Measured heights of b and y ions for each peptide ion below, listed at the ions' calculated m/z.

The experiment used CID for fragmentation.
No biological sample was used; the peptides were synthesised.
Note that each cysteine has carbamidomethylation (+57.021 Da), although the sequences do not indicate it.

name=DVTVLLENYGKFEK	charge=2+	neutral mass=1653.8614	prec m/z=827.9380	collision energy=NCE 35
276.155 [3] = y2
316.150 [12] = b3
415.219 [14] = b4
423.224 [19] = y3
443.227 [2] = y7++
507.748 [1] = y8++
528.303 [19] = b5
551.319 [8] = y4
564.290 [4] = y9++
608.340 [20] = y5
616.830 [1] = b11++
620.832 [13] = y10++
641.387 [8] = b6
670.366 [13] = y11++
690.364 [1] = b12++
720.890 [53] = y12++
754.885 [1] = b13++
770.424 [20] = y13++
770.429 [20] = b7
771.404 [22] = y6
884.472 [3] = b8
885.446 [50] = y7
1014.489 [88] = y8
1047.536 [17] = b9
1104.557 [3] = b10
1127.573 [100] = y9
1232.652 [3] = b11
1240.657 [71] = y10
1339.726 [11] = y11
1379.721 [11] = b12
1440.773 [6] = y12
1508.763 [16] = b13

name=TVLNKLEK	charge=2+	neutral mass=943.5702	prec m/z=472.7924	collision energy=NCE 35
147.113 [2] = y1
201.123 [19] = b2
259.171 [1] = y4++
276.155 [2] = y2
314.207 [2] = b3
316.192 [1] = y5++
372.734 [29] = y6++
389.239 [3] = y3
399.740 [1] = b7++
422.269 [9] = y7++
428.250 [1] = b4
517.334 [3] = y4
556.345 [1] = b5
631.377 [17] = y5
669.429 [4] = b6
744.461 [100] = y6
798.472 [11] = b7
843.530 [1] = y7

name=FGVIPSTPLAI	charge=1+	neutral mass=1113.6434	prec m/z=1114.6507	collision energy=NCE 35
316.223 [1] = y3
413.276 [14] = y4
417.250 [3] = b4
514.302 [6] = b5
514.324 [6] = y5
601.334 [1] = b6
601.356 [1] = y6
698.408 [100] = y7
702.382 [26] = b7
799.435 [3] = b8
811.492 [17] = y8
910.561 [1] = y9
912.519 [8] = b9
967.582 [1] = y10
983.556 [25] = b10

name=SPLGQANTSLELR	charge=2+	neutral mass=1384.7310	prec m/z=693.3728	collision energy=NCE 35
288.203 [23] = y2
298.176 [13] = b3
355.198 [9] = b4
417.246 [17] = y3
452.248 [1] = y8++
483.256 [24] = b5
516.278 [1] = y9++
530.330 [17] = y4
544.788 [1] = y10++
554.293 [18] = b6
601.330 [24] = y11++
617.362 [28] = y5
649.857 [37] = y12++
668.336 [7] = b7
718.409 [28] = y6
769.384 [5] = b8
832.452 [79] = y7
856.416 [4] = b9
903.489 [100] = y8
969.500 [5] = b10
1031.548 [35] = y9
1088.569 [96] = y10
1098.543 [16] = b11
1201.654 [19] = y11
1211.627 [7] = b12

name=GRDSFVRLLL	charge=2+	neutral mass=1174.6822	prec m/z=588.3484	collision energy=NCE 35
214.130 [4] = b2
245.186 [7] = y2
282.132 [1] = b5++
307.223 [1] = y5++
329.157 [12] = b3
331.666 [2] = b6++
358.270 [1] = y3
409.717 [27] = b7++
416.189 [2] = b4
424.274 [1] = y7++
466.259 [14] = b8++
481.787 [1] = y8++
514.371 [20] = y4
522.801 [100] = b9++
559.838 [3] = y9++
563.257 [4] = b5
613.440 [5] = y5
662.326 [7] = b6
760.508 [6] = y6
818.427 [1] = b7
847.540 [23] = y7
931.511 [18] = b8
962.567 [17] = y8
1044.595 [3] = b9